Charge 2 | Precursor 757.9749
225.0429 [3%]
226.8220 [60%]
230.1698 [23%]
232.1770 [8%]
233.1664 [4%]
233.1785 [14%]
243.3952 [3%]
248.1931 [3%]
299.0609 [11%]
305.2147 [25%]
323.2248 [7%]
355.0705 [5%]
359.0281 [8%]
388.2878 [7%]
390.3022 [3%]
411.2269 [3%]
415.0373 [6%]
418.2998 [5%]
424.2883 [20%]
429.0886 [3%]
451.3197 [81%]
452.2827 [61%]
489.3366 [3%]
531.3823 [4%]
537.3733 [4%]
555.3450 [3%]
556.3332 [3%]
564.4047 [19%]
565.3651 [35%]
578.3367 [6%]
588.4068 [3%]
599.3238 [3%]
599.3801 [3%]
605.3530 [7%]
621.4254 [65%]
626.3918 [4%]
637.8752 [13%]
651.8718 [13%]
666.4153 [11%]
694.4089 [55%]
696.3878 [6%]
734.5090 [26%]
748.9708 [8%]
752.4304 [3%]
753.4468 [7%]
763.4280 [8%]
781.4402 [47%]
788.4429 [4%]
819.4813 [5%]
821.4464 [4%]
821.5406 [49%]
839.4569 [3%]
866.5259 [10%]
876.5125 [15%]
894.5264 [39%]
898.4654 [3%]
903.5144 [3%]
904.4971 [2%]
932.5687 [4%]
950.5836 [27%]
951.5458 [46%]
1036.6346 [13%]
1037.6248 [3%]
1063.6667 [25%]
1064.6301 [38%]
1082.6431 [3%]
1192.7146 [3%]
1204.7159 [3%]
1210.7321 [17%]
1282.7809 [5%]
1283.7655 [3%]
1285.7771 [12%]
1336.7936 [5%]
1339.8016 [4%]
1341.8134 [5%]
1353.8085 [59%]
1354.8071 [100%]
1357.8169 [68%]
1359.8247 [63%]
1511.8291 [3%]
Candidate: (tmtpro)-FLESLGIK(tmtpro) [99%]
PTMs: a TMTpro tag on the N-terminus and a TMTpro tag on K8 | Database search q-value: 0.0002 | Protein: Alanine racemase (alr, Q6MIN0) | Position in protein: 52-59 | Precursor neutral mass: 1513.935 Da
Marked peaks: whole tag = 305.2147, a1 = 424.2883, y1 = 451.3197, b1 = 452.2827, a2 = 537.3733, y2 = 564.4047, b2 = 565.3651, y3 = 621.4254, a3 = 666.4153, b3 = 694.4089, y4 = 734.5090, precursor-H2O^2 = 748.9708, a4 = 753.4468, b4-H2O = 763.4280, b4 = 781.4402, y5 = 821.5406, a5 = 866.5259, b5-H2O = 876.5125, b5 = 894.5264, y6-H2O = 932.5687, y6 = 950.5836, b6 = 951.5458, a7 = 1036.6346, y7 = 1063.6667, b7 = 1064.6301

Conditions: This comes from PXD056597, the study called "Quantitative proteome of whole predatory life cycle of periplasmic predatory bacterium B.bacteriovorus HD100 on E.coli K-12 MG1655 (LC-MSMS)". The sample material stems from Bdellovibrio bacteriovorus HD100. Recorded for this sample: strain: HD100 and K-12 MG1655; material: cell pellet; genotype: wild type; medium: Ca/HEPES buffer. enzyme=trypsin. Which instrument? Orbitrap Fusion Lumos.